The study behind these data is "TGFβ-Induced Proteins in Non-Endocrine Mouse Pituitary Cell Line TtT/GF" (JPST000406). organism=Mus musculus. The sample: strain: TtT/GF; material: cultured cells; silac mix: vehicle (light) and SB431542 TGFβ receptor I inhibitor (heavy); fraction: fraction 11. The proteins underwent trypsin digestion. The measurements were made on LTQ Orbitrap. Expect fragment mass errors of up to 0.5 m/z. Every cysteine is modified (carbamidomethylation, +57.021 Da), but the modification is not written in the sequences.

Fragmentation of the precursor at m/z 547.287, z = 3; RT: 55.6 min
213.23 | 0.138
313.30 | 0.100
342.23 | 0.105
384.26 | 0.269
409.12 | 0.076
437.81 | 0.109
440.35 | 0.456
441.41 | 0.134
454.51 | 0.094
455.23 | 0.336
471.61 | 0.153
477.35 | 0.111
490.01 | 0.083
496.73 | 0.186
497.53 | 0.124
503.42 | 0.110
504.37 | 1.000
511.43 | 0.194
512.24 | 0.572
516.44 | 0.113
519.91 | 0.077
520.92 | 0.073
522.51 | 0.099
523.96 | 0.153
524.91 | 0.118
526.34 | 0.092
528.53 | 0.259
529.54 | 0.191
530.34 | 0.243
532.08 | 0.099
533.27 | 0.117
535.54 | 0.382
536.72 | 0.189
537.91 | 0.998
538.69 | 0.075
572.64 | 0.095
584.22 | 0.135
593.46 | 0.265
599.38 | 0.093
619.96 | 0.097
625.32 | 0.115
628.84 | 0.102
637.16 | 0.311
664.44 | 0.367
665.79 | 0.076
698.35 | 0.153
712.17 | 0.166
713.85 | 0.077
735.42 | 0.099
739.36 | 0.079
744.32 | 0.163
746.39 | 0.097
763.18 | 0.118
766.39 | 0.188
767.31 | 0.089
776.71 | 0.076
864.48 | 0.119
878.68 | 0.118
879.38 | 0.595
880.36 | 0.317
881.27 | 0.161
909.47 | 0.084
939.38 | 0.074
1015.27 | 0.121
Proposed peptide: VNQIGSVTESLQACK(+6)
Match probability: 0.80
Competing matches: VNQIGSVTESIQACK(+6) - 0.20
Observed mass: 1638.839 Da
What each peak is for the first candidate:
213.23 | 0.138 ?
313.30 | 0.100 y(5)++ or y(2)
342.23 | 0.105 b(3)
384.26 | 0.269 y(3)
409.12 | 0.076 ?
437.81 | 0.109 ?
440.35 | 0.456 ?
441.41 | 0.134 ?
454.51 | 0.094 ?
455.23 | 0.336 b(4)
471.61 | 0.153 y(8)++
477.35 | 0.111 ?
490.01 | 0.083 ?
496.73 | 0.186 ?
497.53 | 0.124 ?
503.42 | 0.110 ?
504.37 | 1.000 ?
511.43 | 0.194 ?
512.24 | 0.572 y(4) or b(5)
516.44 | 0.113 ?
519.91 | 0.077 ?
520.92 | 0.073 ?
522.51 | 0.099 ?
523.96 | 0.153 ?
524.91 | 0.118 ?
526.34 | 0.092 ?
528.53 | 0.259 ?
529.54 | 0.191 ?
530.34 | 0.243 ?
532.08 | 0.099 ?
533.27 | 0.117 ?
535.54 | 0.382 ?
536.72 | 0.189 ?
537.91 | 0.998 ?
538.69 | 0.075 ?
572.64 | 0.095 ?
584.22 | 0.135 ?
593.46 | 0.265 y(11)++
599.38 | 0.093 b(6)
619.96 | 0.097 b(12)-H2O++
625.32 | 0.115 y(5)
628.84 | 0.102 b(12)++
637.16 | 0.311 ?
664.44 | 0.367 b(13)++
665.79 | 0.076 ?
698.35 | 0.153 b(7)
712.17 | 0.166 ?
713.85 | 0.077 y(13)++
735.42 | 0.099 b(14)-H2O++
739.36 | 0.079 ?
744.32 | 0.163 b(14)++
746.39 | 0.097 ?
763.18 | 0.118 ?
766.39 | 0.188 ?
767.31 | 0.089 ?
776.71 | 0.076 ?
864.48 | 0.119 ?
878.68 | 0.118 ?
879.38 | 0.595 ?
880.36 | 0.317 ?
881.27 | 0.161 ?
909.47 | 0.084 ?
939.38 | 0.074 ?
1015.27 | 0.121 ?